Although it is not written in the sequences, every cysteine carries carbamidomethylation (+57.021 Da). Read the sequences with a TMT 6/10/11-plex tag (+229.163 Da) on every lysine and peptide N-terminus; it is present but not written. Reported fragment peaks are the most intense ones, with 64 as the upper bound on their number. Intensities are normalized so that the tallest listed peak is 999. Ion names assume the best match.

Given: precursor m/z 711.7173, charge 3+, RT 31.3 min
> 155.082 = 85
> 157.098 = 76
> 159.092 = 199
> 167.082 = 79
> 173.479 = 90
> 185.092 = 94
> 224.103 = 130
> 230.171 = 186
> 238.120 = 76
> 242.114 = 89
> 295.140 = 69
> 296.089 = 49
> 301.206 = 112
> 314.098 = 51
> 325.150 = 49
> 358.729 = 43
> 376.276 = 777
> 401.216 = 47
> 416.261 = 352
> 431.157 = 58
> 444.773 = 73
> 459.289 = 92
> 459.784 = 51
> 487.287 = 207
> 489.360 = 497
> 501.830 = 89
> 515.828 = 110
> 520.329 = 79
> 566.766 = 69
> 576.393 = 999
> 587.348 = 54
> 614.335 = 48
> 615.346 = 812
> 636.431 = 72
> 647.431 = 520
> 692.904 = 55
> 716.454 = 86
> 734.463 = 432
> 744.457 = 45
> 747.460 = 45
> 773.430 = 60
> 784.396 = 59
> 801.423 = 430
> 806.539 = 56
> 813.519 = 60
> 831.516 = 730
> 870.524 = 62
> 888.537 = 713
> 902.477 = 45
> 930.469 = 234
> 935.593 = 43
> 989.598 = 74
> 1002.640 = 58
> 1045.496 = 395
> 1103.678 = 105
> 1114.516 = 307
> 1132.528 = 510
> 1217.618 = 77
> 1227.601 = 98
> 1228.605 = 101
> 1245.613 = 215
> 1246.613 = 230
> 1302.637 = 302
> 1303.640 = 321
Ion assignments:
  376.276 y1 +K
  489.360 y2 +L
  576.393 y3 +S
  647.431 y4 +A
  734.463 y5 +S
  831.516 y6 +P
  416.261 y6(2+)
  888.537 y7 +G
  444.773 y7(2+)
  301.206 b1 +A
  487.287 b2 +W
  615.346 b3 +Q
  801.423 b4 +W
  930.469 b5 +E
  1045.496 b6 +D
  1132.528 b7 +S
  1245.613 b8 +L
  1302.637 b9 +G
  716.454 y5-H2O
  358.729 y5-H2O(2+)
  870.524 y7-H2O
  784.396 b4-NH3
  1114.516 b7-H2O
  1227.601 b8-H2O
  459.289 a2
  587.348 a3
  773.430 a4
  902.477 a5
  1217.618 a8
  155.082 int GP
  157.098 int PS-CO
  167.082 int PS-H2O
  185.092 int PS
  224.103 int GPS-H2O
  242.114 int GPS
  431.157 int WED
  159.092 W immonium
  230.171 whole tag
  1228.605 b8-H2O+i
  1246.613 b8+i
  1303.640 b9+i
ID: AWQWEDSLGPSASLK
Chance of being right: 0.99
Alternatives: n/a
PTMs: only the fixed ones
Formula: C92[13C]8H151N21[15N]2O28
Precursor mass error: -0.3 ppm
Share of listed intensity explained: 88%
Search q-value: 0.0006
Source protein: Pherophorin domain-containing protein (CHLRE_16g654600v5, A0A2K3CT33)
Protein positions: 176-190
Species: Chlamydomonas reinhardtii
Neutral mass: 2132.130 Da
Order taken from the database: none

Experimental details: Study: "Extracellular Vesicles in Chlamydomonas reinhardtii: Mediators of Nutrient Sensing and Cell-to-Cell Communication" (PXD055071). Sample species: Chlamydomonas reinhardtii. The sample: material: extracellular vesicles from culture medium. The sample was digested using trypsin. Tandem mass spectra were obtained on Orbitrap Fusion by means of HCD fragmentation.